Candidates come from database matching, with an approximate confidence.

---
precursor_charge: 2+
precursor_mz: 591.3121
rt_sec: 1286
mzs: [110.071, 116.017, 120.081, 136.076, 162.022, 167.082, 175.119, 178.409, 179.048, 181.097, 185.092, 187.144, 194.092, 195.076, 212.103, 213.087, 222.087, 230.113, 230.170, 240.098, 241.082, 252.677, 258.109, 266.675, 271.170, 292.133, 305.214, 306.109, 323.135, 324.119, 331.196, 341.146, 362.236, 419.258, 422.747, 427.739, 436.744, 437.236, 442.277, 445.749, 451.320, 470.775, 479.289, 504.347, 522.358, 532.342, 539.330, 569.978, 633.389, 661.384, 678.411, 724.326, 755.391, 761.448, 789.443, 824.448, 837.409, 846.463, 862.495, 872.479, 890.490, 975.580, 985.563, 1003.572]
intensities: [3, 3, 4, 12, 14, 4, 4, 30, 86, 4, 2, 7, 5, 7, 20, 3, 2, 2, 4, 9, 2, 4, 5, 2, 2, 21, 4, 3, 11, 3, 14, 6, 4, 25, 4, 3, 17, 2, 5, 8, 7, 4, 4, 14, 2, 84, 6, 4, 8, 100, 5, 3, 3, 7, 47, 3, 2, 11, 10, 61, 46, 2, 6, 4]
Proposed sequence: (tmtpro)-GGIEQTIC(cam) 99%
Modified residues: a TMTpro tag on the N-terminus and carbamidomethylation on C8
Elemental formula: C43[13C]7H85N11[15N]2O17S
Error: +1.2 ppm
Cleavages seen: 7 of 7
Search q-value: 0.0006
Protein's organism: Homo sapiens
Annotated peaks: y1 +C(cam) at 179.05, y2 +I at 292.13, b1 +(tmtpro)-G at 362.24, b2 +G at 419.26, b3 +I at 532.34, b4 +E at 661.38, b5 +Q at 789.44, b6 +T at 890.49, b7 +I at 1003.57, b6-18 at 872.48, b7-18 at 985.56, a3 at 504.35, a4 at 633.39, a5 at 761.45, a6 at 862.50, a7 at 975.58, internal QT-18 at 212.10, internal QT at 230.11, internal EQ-18 at 240.10, internal EQ at 258.11, cleaved tag at 305.21

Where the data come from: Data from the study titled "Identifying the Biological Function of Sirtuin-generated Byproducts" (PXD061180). Material from Homo sapiens was analysed. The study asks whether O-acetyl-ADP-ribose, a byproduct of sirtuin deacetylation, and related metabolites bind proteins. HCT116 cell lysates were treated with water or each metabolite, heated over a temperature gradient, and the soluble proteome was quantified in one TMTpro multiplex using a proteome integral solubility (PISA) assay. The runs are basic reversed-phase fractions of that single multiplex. Sample conditions: strain: HCT116; material: cell lysate; extract: soluble fraction after 48-58 °C heat gradient; multiplexed treatments: water control, O-acetyl-ADP-ribose, ADP-ribose, nicotinamide, NAD, AMP (1 mM each). The protease used was trypsin. The spectra come from Orbitrap Fusion Lumos, and fragmentation was by HCD.